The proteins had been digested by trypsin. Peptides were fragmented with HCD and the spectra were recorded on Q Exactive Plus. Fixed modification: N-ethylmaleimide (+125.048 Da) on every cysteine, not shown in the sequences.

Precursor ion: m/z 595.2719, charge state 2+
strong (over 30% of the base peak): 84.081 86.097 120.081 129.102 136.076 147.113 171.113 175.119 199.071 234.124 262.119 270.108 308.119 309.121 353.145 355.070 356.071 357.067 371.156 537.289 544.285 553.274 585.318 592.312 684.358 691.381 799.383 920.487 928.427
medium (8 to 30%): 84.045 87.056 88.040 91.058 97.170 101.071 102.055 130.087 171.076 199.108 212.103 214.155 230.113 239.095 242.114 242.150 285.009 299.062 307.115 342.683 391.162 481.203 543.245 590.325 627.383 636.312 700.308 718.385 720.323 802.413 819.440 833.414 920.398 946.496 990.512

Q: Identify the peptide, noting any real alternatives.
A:
1. NFEDFPQHR (confidence 99%)

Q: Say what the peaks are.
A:
175.119  y1+ +R
537.289  y4+ +PQH
684.358  y5+ +F
342.683  y5++
799.383  y6+ +D
928.427  y7+ +E
262.119  b2+ +NF
391.162  b3+ +E
87.056  a1+
234.124  a2+
84.045  E-H2O immonium
88.040  D immonium
101.071  Q immonium
102.055  E immonium
120.081  F immonium

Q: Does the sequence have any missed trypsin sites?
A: Missed sites: 0.